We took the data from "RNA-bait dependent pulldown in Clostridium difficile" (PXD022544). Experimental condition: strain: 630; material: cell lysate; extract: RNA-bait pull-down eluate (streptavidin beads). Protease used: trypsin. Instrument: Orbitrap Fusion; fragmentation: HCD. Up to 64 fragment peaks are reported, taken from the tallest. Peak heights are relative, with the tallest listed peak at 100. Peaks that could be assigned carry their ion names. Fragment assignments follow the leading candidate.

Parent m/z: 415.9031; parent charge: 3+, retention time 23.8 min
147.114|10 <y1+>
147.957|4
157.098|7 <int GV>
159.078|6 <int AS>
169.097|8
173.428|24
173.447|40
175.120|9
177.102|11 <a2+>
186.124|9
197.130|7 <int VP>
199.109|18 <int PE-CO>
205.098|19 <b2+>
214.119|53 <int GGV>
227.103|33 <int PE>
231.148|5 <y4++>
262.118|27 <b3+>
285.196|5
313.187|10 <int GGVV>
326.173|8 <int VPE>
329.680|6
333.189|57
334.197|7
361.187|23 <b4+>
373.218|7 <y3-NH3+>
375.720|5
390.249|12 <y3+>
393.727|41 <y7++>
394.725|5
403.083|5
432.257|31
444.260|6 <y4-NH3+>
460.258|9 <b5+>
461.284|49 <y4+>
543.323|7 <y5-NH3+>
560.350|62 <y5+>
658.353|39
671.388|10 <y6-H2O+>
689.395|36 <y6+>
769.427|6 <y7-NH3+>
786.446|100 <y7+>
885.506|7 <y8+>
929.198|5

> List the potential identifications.
#1 FGGVVPEVASRK (very strong, 99%)